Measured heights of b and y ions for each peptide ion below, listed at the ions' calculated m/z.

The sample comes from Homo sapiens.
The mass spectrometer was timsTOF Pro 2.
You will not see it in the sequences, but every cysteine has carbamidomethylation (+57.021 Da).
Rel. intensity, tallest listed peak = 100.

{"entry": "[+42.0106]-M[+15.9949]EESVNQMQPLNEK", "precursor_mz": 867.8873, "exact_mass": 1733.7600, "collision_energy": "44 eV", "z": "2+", "msms": {"276.155": [29, "y2"], "319.096": [28, "b2"], "390.198": [19, "y3"], "448.138": [39, "b3"], "503.282": [22, "y4"], "535.170": [37, "b4"], "600.335": [70, "y5"], "634.239": [43, "b5"], "728.394": [51, "y6"], "748.282": [14, "b6"], "859.434": [38, "y7"], "876.340": [29, "b7"], "987.493": [26, "y8"], "1007.381": [36, "b8"], "1101.536": [100, "y9"], "1135.439": [33, "b9"], "1200.604": [21, "y10"], "1287.636": [31, "y11"], "1416.679": [9, "y12"], "1588.662": [36, "b13"]}}

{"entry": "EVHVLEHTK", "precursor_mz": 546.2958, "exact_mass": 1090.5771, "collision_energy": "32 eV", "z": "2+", "msms": {"248.160": [76, "y2"], "366.177": [49, "b3"], "385.219": [100, "y3"], "465.246": [42, "b4"], "514.262": [63, "y4"], "578.330": [50, "b5"], "627.346": [65, "y5"], "707.372": [30, "b6"], "726.414": [52, "y6"], "844.431": [26, "b7"], "863.473": [43, "y7"], "945.479": [22, "b8"]}}

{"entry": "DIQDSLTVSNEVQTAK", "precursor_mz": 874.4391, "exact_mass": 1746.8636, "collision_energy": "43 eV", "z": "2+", "msms": {"229.118": [26, "b2"], "357.177": [59, "b3"], "447.256": [28, "y4"], "472.204": [39, "b4"], "546.325": [100, "y5"], "559.236": [76, "b5"], "672.320": [36, "b6"], "675.367": [33, "y6"], "773.368": [37, "b7"], "789.410": [47, "y7"], "872.436": [33, "b8"], "876.442": [89, "y8"], "959.468": [32, "b9"], "975.511": [53, "y9"], "1076.558": [40, "y10"], "1189.642": [30, "y11"], "1202.554": [20, "b11"], "1276.674": [34, "y12"], "1391.701": [27, "y13"], "1530.728": [34, "b14"]}}

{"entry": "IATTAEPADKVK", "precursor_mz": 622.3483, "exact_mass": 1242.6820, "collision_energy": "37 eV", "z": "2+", "msms": {"286.176": [47, "b3"], "374.276": [77, "y3"], "489.303": [56, "y4"], "587.304": [56, "b6"], "657.393": [100, "y6"], "786.436": [57, "y7"], "857.473": [69, "y8"], "958.520": [40, "y9"], "1059.568": [100, "y10"], "1097.584": [19, "b11"], "1130.605": [55, "y11"]}}

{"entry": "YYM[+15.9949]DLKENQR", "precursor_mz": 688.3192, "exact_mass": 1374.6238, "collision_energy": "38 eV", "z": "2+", "msms": {"327.134": [28, "b2"], "417.220": [35, "y3"], "474.169": [35, "b3"], "546.263": [100, "y4"], "589.196": [42, "b4"], "674.358": [82, "y5"], "787.442": [27, "y6"], "902.469": [34, "y7"], "959.418": [41, "b7"], "1049.504": [49, "y8"], "1212.568": [17, "y9"]}}

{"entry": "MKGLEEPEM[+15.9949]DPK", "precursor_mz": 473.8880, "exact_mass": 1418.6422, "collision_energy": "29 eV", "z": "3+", "msms": {"244.166": [89, "y2"], "260.143": [90, "b2"], "317.164": [45, "b3"], "359.193": [64, "y3"], "430.248": [31, "b4"], "506.228": [100, "y4"], "559.291": [39, "b5"], "635.271": [62, "y5"], "637.276": [71, "b11^2"], "688.333": [39, "b6"], "732.323": [73, "y6"], "785.386": [26, "b7"]}}